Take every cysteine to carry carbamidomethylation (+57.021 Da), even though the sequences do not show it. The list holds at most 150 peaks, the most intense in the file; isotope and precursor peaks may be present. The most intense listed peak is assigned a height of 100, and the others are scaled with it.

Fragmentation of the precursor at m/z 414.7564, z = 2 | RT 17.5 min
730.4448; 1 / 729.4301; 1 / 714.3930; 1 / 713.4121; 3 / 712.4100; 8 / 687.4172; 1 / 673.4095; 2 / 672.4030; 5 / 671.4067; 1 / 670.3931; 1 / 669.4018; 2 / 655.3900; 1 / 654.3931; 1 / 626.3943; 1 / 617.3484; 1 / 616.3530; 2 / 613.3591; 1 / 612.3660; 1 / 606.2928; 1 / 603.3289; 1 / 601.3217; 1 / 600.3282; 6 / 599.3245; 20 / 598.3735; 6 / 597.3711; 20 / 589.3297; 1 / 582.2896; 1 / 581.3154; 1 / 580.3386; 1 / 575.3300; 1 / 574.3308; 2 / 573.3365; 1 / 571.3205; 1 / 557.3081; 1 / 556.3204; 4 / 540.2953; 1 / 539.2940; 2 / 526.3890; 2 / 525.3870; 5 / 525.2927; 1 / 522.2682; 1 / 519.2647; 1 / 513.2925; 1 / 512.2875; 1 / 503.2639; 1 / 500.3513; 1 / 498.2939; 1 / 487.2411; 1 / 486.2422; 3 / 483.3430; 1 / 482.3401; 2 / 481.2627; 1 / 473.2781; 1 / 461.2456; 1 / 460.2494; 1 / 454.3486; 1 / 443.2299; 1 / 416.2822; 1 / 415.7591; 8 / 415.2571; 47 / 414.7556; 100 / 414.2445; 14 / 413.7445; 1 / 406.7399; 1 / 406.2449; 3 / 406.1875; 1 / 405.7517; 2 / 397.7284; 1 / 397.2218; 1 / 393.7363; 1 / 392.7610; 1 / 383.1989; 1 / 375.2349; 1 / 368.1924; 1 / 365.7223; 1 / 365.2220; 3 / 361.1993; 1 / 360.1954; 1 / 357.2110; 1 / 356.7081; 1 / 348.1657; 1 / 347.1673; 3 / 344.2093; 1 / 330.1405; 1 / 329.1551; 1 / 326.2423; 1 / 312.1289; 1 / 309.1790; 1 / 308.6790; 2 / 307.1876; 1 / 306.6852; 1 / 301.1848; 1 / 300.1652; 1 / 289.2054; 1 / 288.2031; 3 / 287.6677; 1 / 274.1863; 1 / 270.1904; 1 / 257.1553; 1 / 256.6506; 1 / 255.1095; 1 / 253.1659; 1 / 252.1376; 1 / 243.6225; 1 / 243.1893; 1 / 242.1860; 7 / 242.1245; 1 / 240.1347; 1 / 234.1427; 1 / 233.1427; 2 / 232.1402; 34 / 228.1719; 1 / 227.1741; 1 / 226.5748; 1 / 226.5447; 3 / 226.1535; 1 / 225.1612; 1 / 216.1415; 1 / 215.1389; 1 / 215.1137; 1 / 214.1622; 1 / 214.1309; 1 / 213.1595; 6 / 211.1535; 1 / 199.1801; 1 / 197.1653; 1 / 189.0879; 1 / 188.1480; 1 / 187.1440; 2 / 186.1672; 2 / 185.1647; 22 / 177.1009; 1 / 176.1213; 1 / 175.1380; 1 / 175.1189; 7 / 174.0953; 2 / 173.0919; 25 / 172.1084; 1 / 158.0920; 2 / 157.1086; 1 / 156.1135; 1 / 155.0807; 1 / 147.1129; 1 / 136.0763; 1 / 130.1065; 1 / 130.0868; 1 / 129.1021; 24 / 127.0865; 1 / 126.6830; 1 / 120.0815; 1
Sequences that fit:
#1 VILRDGR 0.99
PTMs: none
Formula: C35H65N13O10
Theoretical neutral mass: 827.4977 Da
Precursor error: +0.6 ppm
Matched intensity: 69%
From protein: DNA-directed RNA polymerase subunit beta (rpoB, H9UF09)
Protein's organism: Fervidobacterium pennivorans
Order not fixed by the main ion series: none
Identified fragments:
mz,ion
157.1086,y1-H2O
158.0920,y1-NH3
175.1189,y1
176.1213,y1 isotope
185.1647,a2
186.1672,a2 isotope
199.1801,internal IL-CO
213.1595,b2
214.1309,y2-H2O
214.1622,b2 isotope
215.1137,y2-NH3
227.1741,internal IL
232.1402,y2
233.1427,y2 isotope
243.6225,y4-NH3++
252.1376,y4++
270.1904,internal LR
300.1652,y5-NH3++
308.6790,y5++
309.1790,y5++ isotope
326.2423,b3
329.1551,y3-H2O
330.1405,y3-NH3
347.1673,y3
356.7081,y6-NH3++
357.2110,y6-NH3++ isotope
365.2220,y6++
365.7223,y6++ isotope
405.7517,precursor-H2O++
406.2449,precursor-NH3++
414.7556,precursor++
415.2571,precursor++ isotope
415.7591,precursor++ 2nd isotope
454.3486,a4
482.3401,b4
483.3430,b4 isotope
486.2422,y4-NH3
487.2411,y4-NH3 isotope
503.2639,y4
580.3386,b5-NH3
597.3711,b5
598.3735,b5 isotope
599.3245,y5-NH3
600.3282,y5-NH3 isotope
616.3530,y5
626.3943,a6
654.3931,b6
712.4100,y6-NH3
713.4121,y6-NH3 isotope
729.4301,y6

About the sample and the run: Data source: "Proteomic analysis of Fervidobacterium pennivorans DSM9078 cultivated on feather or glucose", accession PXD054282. The sample was sourced from Fervidobacterium pennivorans DSM 9078. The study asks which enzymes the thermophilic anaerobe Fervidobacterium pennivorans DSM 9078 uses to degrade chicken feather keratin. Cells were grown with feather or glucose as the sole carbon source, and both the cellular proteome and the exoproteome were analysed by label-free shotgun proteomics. Sample conditions: strain: DSM 9078; genome: CP003260. The proteins had been digested by trypsin. Mass spectrometer: Orbitrap Exploris 480.